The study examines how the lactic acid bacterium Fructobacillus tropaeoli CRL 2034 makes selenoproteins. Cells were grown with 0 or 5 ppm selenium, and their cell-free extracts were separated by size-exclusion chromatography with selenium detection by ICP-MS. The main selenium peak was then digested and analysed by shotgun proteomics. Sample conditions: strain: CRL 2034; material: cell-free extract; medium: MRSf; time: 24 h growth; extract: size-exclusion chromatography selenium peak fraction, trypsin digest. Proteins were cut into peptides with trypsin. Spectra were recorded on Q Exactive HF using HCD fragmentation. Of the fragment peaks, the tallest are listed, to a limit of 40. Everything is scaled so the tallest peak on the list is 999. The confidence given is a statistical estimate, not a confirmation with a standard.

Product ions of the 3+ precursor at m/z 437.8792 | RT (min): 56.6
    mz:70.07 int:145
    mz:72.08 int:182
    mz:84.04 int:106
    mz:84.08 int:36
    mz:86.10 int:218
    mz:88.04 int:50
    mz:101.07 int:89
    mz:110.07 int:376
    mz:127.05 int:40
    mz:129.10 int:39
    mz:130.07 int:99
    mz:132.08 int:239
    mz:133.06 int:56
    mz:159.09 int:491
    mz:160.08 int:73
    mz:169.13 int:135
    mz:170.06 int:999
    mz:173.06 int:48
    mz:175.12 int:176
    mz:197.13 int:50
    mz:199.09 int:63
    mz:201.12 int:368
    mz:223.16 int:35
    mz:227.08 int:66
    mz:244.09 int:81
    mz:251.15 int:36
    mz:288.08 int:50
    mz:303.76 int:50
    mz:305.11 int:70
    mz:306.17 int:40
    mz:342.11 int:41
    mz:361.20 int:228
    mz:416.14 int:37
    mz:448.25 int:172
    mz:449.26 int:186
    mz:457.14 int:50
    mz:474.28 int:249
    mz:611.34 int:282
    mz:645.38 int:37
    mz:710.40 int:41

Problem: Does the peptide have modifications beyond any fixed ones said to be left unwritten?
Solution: No modification to report.

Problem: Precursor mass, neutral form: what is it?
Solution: 1310.616 Da, the result of (m/z minus 1.00728) times 3.

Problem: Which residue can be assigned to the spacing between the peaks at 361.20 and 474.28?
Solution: The difference is 113.08, which corresponds to leucine or isoleucine (L/I), residue mass 113.08.

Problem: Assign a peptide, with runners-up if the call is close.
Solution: WGDDQVHIWR
Estimated probability: 99%

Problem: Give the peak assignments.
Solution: 175.12 y1; 361.20 y2; 474.28 y3; 611.34 y4; 306.17 y4^2; 710.40 y5; 288.08 int(GDD); 416.14 int(GDDQ); 72.08 imm(V); 84.04 imm(Q-17); 86.10 imm(L/I); 88.04 imm(D); 101.07 imm(Q); 110.07 imm(H); 159.09 imm(W)

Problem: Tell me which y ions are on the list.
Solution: y1, y2, y3, y4 and y5.

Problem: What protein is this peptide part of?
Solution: 2,3-bisphosphoglycerate-dependent phosphoglycerate mutase (gpmA, A0A3F3HHC1), residues 105 to 114.